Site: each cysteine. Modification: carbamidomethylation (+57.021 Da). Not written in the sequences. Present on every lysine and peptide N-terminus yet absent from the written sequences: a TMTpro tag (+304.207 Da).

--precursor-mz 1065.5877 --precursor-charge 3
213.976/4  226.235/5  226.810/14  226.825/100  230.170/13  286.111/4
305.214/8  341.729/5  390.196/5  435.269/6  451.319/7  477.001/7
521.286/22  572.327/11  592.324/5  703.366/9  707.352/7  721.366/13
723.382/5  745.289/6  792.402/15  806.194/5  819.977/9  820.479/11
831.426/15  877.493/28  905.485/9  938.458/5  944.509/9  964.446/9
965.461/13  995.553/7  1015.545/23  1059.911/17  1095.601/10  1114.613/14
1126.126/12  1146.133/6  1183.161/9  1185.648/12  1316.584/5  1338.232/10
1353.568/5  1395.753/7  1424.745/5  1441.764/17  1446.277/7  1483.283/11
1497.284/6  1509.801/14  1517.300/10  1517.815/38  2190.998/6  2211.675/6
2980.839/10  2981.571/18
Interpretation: TDAEALTSLKDQQAVAIQMHFLR
Conf.: almost certain, 99%
Mods: only the fixed ones | Formula: C128[13C]14H234N34[15N]4O42S | Precursor mass error: -0.1 ppm | Backbone bonds with an ion: 15 of 22 | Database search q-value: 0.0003 | Protein match: Chalcone isomerase domain-containing protein (Bd1761, Q6MM80) | Protein's organism: Bdellovibrio bacteriovorus | Neutral mass: 3193.741 Da
Explained peaks: 435.269 = y3 +FLR, 572.327 = y4 +H, 703.366 = y5 +M, 831.426 = y6 +Q, 944.509 = y7 +I, 1015.545 = y8 +A, 1114.613 = y9 +V, 1185.648 = y10 +A, 1441.764 = y12 +QQ, 521.286 = b2 +TD, 592.324 = b3 +A, 721.366 = b4 +E, 792.402 = b5 +A, 905.485 = b6 +L, 819.977 = b10(2+), 877.493 = b11(2+) +D, 1126.126 = b16(2+), 1424.745 = y12-NH3, 1059.911 = p-NH3(3+), 305.214 = intact tag, 820.479 = b10(2+) isotope

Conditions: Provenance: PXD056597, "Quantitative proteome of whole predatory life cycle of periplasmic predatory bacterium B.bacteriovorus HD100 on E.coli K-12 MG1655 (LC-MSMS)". This sample is of Bdellovibrio bacteriovorus HD100 origin. Recorded for this sample: strain: HD100 and K-12 MG1655; material: cell pellet; genotype: wild type; medium: Ca/HEPES buffer. The peptides result from digestion with trypsin. The measurements were made on Orbitrap Fusion Lumos.